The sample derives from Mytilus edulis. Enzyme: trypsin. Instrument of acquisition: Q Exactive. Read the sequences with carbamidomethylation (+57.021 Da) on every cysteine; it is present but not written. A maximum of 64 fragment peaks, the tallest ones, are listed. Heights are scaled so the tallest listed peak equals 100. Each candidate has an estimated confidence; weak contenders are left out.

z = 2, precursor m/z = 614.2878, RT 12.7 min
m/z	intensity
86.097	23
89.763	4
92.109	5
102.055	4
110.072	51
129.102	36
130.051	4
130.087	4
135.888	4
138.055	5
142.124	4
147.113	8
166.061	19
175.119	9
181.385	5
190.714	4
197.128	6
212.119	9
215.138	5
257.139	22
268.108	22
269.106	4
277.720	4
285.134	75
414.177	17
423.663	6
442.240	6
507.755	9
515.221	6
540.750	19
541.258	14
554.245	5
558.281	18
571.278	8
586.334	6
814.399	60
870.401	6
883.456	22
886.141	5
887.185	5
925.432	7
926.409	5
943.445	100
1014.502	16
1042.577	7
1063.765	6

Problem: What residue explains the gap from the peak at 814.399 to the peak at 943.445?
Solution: The separation is 129.046, consistent with glutamate (E) at residue mass 129.043.

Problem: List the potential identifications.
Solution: FHEGSVHCVR
Match confidence: firm, 99%

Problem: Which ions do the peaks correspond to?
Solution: 102.06: immonium E, 110.07: immonium H, 175.12: y1, 257.14: a2, 285.13: b2, 414.18: b3, 540.75: y9++, 554.25: y4-NH3, 571.28: y4, 814.40: y7, 925.43: y8-H2O, 926.41: y8-NH3, 943.45: y8

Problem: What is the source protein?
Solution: Uncharacterized protein (MEDL_47722, A0A8S3TN38), residues 1461 to 1470.